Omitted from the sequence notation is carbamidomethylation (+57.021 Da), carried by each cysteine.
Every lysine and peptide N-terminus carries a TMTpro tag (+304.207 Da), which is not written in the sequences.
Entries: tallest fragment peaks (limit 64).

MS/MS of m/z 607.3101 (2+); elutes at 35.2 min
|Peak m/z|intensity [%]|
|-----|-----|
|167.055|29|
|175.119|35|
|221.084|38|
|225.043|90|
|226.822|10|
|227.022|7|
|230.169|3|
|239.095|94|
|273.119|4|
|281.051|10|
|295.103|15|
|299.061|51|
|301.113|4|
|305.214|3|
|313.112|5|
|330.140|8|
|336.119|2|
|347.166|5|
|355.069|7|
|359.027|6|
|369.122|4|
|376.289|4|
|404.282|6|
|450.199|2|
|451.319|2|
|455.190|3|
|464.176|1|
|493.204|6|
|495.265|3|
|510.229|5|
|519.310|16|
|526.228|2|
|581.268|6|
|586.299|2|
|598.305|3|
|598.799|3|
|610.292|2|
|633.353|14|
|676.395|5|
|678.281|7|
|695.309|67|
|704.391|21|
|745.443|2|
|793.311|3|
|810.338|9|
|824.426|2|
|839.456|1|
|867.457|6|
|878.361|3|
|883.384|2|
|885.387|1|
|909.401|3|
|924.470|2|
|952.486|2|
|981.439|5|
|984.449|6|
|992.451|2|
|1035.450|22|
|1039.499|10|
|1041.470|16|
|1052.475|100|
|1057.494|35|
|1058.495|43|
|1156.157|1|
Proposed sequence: VDNAYGDR
Reliability: 0.99
Calculated mass: 1212.6060 Da
Matched intensity: 29%
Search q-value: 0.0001
Protein: Glycine dehydrogenase (decarboxylating) (gcvP, Q6MPZ6)
Taxon: Bdellovibrio bacteriovorus
Precursor neutral mass: 1212.606 Da
Matched peaks: 695.309 y6 | 175.119 y1 | 704.391 b4 | 519.310 b2 | 633.353 b3 | 1039.499 b7 | 810.338 y7 | 330.140 y3-NH3 | 678.281 y6-NH3 | 581.268 y5 | 493.204 y4-NH3 | 404.282 b1 | 867.457 b5 | 676.395 a4 | 510.229 y4 | 347.166 y3 | 273.119 y2-NH3 | 301.113 internal DNA | 376.289 a1 | 598.799 parent-NH3(2+) | 598.305 parent-H2O(2+) | 305.214 whole tag | 793.311 y7-NH3 | 924.470 b6 | 336.119 internal YGD | 839.456 a5 | 464.176 internal DNAY

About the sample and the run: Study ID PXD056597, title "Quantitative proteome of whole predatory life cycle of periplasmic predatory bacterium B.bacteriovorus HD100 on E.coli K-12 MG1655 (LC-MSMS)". Organism(s): Bdellovibrio bacteriovorus HD100. Experimental condition: strain: HD100 and K-12 MG1655; material: cell pellet; genotype: wild type; medium: Ca/HEPES buffer. The sample was digested using trypsin. Mass spectrometer: Orbitrap Fusion Lumos.